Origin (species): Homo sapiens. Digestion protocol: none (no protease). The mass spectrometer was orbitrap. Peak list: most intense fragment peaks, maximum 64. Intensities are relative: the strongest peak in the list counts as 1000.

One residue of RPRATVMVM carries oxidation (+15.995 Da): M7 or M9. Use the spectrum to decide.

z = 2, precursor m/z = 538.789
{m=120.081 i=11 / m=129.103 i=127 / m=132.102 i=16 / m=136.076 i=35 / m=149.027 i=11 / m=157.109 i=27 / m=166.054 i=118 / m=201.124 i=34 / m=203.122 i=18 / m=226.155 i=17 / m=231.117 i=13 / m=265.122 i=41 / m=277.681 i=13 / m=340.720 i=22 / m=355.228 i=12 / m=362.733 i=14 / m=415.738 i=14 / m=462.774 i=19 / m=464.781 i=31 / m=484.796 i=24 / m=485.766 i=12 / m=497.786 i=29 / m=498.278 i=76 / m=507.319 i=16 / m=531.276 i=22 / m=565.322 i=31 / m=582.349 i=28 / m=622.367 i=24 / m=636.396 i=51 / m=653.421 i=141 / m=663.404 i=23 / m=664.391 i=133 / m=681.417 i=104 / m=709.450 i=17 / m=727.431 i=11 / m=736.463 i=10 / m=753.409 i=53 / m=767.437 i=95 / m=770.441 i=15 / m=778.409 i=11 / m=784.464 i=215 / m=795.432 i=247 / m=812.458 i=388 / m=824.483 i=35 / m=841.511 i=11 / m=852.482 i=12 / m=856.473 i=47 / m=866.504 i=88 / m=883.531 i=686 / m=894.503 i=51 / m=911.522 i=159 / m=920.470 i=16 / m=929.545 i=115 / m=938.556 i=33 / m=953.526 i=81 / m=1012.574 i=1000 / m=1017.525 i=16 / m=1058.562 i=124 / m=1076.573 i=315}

Result: site M9, RPRATVMVM(ox). A modification at M9 accounts for y(1)+ at 166.054, b(7)+ at 812.458 and b(8)+ at 911.522, whereas one at M7 does not.

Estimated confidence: very strong
Labelled peaks: 166.054 = y(1)+, 201.124 = y(2)-CH4SO+, 265.122 = y(2)+, 565.322 = b(5)-NH3+, 582.349 = b(5)+, 653.421 = a(6)+, 663.404 = b(6)-H2O+, 664.391 = b(6)-NH3+, 681.417 = b(6)+, 784.464 = a(7)+, 795.432 = b(7)-NH3+, 812.458 = b(7)+, 856.473 = y(8)-CH4SO+, 883.531 = a(8)+, 894.503 = b(8)-NH3+, 911.522 = b(8)+, 920.470 = y(8)+, 1076.573 = p+